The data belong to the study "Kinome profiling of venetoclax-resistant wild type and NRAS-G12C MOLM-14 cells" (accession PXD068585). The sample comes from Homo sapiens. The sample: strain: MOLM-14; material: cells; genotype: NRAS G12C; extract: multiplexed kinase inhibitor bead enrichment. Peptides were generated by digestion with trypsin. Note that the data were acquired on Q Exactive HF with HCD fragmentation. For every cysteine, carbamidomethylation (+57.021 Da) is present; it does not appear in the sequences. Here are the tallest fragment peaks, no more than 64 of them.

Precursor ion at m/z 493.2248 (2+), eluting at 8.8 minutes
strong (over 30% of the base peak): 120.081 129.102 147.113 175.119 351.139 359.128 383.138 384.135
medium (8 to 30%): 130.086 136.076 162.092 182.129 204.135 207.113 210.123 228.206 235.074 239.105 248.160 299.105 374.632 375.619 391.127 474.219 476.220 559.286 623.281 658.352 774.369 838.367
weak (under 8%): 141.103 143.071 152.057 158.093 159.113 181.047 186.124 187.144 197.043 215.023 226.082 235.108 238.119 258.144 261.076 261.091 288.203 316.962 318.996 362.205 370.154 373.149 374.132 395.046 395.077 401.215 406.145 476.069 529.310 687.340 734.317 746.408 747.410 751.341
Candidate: FSQNM[Oxidation]NTK
Assignment confidence: 0.99
Next best: -
Modifications: oxidation on M5
Precursor error: +1.6 ppm
Share of listed intensity explained: 37%
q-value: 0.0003
From protein: Exportin-1 (XPO1, O14980)
Protein positions: 69-76
Observed mass: 984.435 Da
Specificity: one end was not made by the enzyme
Residues the ladder does not order: N4-M5
Peak identities: 120.081 (immonium F), 129.102 (y1-H2O), 130.086 (y1-NH3), 147.113 (y1), 207.113 (a2), 235.108 (b2), 248.160 (y2), 362.205 (y3), 559.286 (y5-CH4SO), 623.281 (y5), 687.340 (y6-CH4SO), 734.317 (y6-NH3), 751.341 (y6), 774.369 (y7-CH4SO), 838.367 (y7)